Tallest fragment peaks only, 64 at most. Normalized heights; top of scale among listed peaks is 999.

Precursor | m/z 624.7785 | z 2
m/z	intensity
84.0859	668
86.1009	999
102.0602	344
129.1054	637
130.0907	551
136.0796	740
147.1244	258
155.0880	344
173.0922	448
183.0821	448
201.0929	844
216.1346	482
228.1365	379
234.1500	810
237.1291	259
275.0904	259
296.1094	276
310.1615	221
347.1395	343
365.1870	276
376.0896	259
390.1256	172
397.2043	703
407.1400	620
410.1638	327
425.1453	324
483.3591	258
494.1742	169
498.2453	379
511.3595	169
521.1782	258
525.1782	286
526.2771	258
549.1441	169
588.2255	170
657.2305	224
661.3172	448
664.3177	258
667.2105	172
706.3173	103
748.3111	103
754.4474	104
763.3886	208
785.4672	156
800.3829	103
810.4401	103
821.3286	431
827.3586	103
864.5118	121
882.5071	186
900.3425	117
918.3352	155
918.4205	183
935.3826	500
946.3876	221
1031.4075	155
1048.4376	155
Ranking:
#1 EALNC(+57.02)YTYSK: 99%
Modifications: carbamidomethylation on C5 | Molecular formula: C54H81N13O19S | Monoisotopic mass: 1247.5492 Da | Bonds covered: 7 of 9 | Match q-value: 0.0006 | Protein: Sensor histidine kinase FlgS (flgS, O25026) | Protein's organism: Helicobacter pylori | Neutral mass: 1247.542 Da
Ion assignments: 234.1500 (y(2)); 397.2043 (y(3)); 498.2453 (y(4)); 661.3172 (y(5)); 821.3286 (y(6)); 935.3826 (y(7)); 1048.4376 (y(8)); 201.0929 (b(2)); 588.2255 (b(5)); 130.0907 (y(1)-NH3); 216.1346 (y(2)-H2O); 918.3352 (y(7)-NH3); 1031.4075 (y(8)-NH3); 183.0821 (b(2)-H2O); 173.0922 (a(2)); 407.1400 (internal C(+57.02)YT-H2O); 425.1453 (internal C(+57.02)YT)

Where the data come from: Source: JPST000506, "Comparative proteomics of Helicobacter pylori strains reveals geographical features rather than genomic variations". The digest was prepared with trypsin.